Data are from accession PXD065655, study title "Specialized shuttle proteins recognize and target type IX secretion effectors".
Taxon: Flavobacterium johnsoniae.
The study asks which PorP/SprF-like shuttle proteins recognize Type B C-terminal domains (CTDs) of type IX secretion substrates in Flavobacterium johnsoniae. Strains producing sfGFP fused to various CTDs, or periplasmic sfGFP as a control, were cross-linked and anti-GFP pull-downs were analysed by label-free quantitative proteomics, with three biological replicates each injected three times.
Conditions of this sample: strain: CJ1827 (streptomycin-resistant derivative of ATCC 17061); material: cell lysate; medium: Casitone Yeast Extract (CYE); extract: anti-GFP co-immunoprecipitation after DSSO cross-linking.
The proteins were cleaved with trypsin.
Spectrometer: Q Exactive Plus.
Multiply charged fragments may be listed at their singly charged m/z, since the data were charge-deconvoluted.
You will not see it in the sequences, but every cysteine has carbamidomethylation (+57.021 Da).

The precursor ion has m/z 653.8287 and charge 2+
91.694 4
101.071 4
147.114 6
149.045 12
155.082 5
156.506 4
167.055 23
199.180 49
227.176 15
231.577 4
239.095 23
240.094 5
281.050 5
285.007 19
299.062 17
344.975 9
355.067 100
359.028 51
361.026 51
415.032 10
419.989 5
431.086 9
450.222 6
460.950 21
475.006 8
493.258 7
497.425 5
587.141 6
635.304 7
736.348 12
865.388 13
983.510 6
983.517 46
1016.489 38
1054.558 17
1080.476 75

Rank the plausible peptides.
IISQETGQSTDK
Estimated confidence: confident, 99%

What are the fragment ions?
immonium Q = 101.071, y1 = 147.114, a2 = 199.180, b2 = 227.176, y4 = 450.222, y6 = 635.304, y7 = 736.348, y8 = 865.388, y10 = 1080.476